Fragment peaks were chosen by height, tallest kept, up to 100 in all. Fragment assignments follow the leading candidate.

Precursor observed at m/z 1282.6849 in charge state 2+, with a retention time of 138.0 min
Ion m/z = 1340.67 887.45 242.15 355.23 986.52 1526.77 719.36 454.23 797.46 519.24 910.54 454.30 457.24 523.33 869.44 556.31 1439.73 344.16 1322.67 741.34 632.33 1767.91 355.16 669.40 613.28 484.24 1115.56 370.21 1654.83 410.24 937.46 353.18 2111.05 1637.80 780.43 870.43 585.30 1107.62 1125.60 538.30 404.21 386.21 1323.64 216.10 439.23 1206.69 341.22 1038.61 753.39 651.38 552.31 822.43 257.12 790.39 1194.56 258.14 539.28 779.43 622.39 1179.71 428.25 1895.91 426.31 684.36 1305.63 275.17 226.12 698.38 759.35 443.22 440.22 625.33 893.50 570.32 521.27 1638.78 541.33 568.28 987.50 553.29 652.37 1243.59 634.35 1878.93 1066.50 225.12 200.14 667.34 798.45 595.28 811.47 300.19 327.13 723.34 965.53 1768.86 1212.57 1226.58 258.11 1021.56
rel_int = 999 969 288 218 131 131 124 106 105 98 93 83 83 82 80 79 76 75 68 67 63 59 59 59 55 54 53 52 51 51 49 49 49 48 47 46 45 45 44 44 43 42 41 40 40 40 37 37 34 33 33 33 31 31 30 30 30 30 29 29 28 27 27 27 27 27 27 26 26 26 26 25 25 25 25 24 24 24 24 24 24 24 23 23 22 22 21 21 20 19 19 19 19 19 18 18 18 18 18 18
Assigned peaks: 275.17 y2, 404.21 y3, 519.24 y4, 632.33 y5, 719.36 y6, 790.39 y7, 887.45 y8, 986.52 y9, 1115.56 y10, 1340.67 y12, 1439.73 y13, 1526.77 y14, 1654.83 y15, 1767.91 y16, 2111.05 y19, 242.15 b2, 355.23 b3, 454.30 b4, 541.33 b5, 669.40 b6, 797.46 b7, 910.54 b8, 1038.61 b9, 258.14 y2-17, 386.21 y3-18, 869.44 y8-18, 870.43 y8-17, 1226.58 y11-17, 1322.67 y12-18, 1323.64 y12-17, 1637.80 y15-17, 1878.93 y17-17, 225.12 b2-17, 523.33 b5-18, 651.38 b6-18, 652.37 b6-17, 779.43 b7-18, 780.43 b7-17, 893.50 b8-17, 1021.56 b9-17, 1107.62 b10-18, 1206.69 b11-18, 426.31 a4, 216.10 internal-SQ, 226.12 internal-PQ, 257.12 internal-QQ, 258.11 internal-QE, 300.19 internal-LVS, 341.22 internal-QLV, 344.16 internal-SQQ, 355.16 internal-PQE, 370.21 internal-QQL, 428.25 internal-QLVS, 443.22 internal-VSQQ, 454.23 internal-VPQE, 457.24 internal-SQQL, 484.24 internal-PASLD, 613.28 internal-PASLDE
Candidates:
- LQLVSQQLQSVPQEVPASLDEQK	0.99
Elemental formula: C111H186N30O39
Precursor error: +2.3 ppm
Source protein: Nuclear anchorage protein 1 (anc-1, Q9N4M4)
Protein's organism: Caenorhabditis elegans
Measured neutral mass: 2563.355 Da
Order not shown by the fragments: L1-Q2, P12-Q13, Q22-K23

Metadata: The study's record names Caenorhabditis elegans and Homo sapiens. The proteins had been digested by trypsin. Acquisition details: instrument Q Exactive HF, fragmentation HCD.